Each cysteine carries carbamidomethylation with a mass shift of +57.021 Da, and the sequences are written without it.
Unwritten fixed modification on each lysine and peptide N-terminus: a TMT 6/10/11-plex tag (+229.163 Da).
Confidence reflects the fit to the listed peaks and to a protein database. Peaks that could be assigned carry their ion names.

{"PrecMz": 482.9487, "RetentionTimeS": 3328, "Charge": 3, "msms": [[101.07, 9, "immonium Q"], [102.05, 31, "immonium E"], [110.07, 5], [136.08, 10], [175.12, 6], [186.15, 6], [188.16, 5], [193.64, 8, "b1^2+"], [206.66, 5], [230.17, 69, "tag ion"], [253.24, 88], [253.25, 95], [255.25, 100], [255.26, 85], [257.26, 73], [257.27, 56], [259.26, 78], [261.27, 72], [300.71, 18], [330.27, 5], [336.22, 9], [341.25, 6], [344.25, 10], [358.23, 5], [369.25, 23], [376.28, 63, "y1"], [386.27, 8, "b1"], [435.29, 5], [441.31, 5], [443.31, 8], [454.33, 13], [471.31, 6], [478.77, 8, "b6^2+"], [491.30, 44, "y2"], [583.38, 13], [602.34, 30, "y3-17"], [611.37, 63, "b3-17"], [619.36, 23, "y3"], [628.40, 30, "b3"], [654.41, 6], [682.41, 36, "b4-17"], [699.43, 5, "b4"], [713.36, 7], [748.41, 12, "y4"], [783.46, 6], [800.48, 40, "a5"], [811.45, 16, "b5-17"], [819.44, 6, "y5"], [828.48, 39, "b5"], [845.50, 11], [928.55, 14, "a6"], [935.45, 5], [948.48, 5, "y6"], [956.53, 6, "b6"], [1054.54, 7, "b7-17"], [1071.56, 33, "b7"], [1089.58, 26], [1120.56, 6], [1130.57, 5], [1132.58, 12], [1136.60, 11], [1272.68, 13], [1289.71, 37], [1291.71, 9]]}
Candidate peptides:
#1 RLEAEQDK	firm, 99%
Monoisotopic mass: 1445.8244 Da
Error: -0.1 ppm
Intensity explained: 39%
Organism: Mytilus galloprovincialis
Stretches of unproven order: none

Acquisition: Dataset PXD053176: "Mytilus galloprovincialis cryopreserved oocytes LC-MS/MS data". The origin of the sample is Mytilus galloprovincialis. Conditions of this sample: material: oocytes; multiplexed conditions: seawater control, DMSO 1.5 M, ethylene glycol 1.5 M, each cryoprotectant with flash freezing or monitored slow freezing; fraction: 2. Protein cleavage by trypsin. Spectrometer: LTQ Orbitrap Elite.